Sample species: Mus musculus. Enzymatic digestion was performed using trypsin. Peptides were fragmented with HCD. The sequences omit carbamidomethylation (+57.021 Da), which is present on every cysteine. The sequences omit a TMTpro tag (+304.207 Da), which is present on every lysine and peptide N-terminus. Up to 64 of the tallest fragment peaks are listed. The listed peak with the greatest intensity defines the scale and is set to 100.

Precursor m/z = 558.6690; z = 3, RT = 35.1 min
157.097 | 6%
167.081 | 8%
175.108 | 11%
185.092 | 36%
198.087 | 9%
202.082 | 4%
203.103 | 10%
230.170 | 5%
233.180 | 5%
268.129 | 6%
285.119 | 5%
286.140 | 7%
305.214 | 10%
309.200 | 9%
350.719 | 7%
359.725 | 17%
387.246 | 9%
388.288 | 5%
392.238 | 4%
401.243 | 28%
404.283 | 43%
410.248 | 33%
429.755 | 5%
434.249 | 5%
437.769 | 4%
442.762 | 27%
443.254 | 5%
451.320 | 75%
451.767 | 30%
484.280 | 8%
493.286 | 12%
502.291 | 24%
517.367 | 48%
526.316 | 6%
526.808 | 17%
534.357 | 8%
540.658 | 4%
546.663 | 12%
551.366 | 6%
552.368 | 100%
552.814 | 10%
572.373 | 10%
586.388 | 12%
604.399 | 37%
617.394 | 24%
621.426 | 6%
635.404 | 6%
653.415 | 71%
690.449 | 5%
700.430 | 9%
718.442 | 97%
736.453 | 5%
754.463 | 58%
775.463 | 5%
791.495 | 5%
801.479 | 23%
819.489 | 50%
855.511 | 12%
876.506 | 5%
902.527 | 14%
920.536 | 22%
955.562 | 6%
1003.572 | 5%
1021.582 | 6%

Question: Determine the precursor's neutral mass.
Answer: The neutral mass is 1672.985 Da, from (m/z − 1.00728) × 3.

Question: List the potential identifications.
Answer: VLSNTTTTTK, very high, 99%

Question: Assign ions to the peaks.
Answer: 552.368 (y2); 718.442 (b4); 451.320 (y1); 653.415 (y3); 754.463 (y4); 819.489 (b5); 517.367 (b2); 404.283 (b1); 604.399 (b3); 185.092 (internal TT-18); 801.479 (b5-18); 920.536 (b6); 902.527 (b6-18); 586.388 (b3-18); 855.511 (y5); 175.108 (internal TT-28); 203.103 (internal TT); 305.214 (cleaved tag); 700.430 (b4-18); 534.357 (y2-18); 1021.582 (b7); 635.404 (y3-18); 1003.572 (b7-18); 736.453 (y4-18); 690.449 (a4); 791.495 (a5); 202.082 (internal SN)

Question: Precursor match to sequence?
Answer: theoretical_mz=558.6692; error=-0.3 ppm.

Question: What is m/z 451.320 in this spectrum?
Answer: m/z 451.320 corresponds to y1, i.e. the last residue (K), charge 1+.

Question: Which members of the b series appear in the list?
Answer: b1, b2, b3, b4, b5, b6 and b7.